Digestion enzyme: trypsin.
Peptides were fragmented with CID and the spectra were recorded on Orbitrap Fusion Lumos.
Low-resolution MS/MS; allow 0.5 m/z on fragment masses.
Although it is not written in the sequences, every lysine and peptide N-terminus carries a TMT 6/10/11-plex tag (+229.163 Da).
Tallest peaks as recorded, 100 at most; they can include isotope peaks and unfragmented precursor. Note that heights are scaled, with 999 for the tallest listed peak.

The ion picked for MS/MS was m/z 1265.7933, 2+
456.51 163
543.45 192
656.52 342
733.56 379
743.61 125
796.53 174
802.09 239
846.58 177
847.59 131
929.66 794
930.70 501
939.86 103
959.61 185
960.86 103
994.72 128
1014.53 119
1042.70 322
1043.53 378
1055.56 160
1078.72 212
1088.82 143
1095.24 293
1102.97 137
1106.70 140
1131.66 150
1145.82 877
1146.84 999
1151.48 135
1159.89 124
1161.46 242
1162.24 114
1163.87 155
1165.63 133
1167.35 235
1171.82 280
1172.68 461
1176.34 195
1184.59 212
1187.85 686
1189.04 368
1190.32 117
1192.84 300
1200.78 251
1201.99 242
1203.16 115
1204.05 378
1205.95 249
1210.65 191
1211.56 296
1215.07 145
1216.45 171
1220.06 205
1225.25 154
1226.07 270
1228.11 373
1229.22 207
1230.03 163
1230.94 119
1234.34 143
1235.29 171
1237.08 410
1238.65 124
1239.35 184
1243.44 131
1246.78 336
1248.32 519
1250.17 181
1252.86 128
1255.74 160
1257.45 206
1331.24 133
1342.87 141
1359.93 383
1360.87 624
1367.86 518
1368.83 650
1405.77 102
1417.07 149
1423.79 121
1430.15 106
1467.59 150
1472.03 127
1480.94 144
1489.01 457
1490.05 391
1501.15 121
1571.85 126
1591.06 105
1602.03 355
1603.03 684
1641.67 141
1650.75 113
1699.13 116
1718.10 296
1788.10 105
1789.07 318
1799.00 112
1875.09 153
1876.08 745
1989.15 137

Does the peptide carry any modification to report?
The answer is no.

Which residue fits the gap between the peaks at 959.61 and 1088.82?
The spacing of 129.21 matches glutamate (E), whose residue mass is 129.04.

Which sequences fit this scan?
ILSISADIETIGEILKK [99%]

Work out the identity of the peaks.
b2: 456.51
b3: 543.45
b4: 656.52
y2: 733.56
b5: 743.61
b6-H2O: 796.53
y3: 846.58
b7: 929.66
b7 isotope: 930.70
y4: 959.61
y14^2: 994.72
b8: 1042.70
y5: 1088.82
y6: 1145.82
b9: 1171.82
y8: 1359.93
b11-H2O: 1367.86
y9: 1489.01
y9 isotope: 1490.05
b13: 1571.85
y10: 1602.03
y11-H2O: 1699.13
y12: 1788.10
y13: 1875.09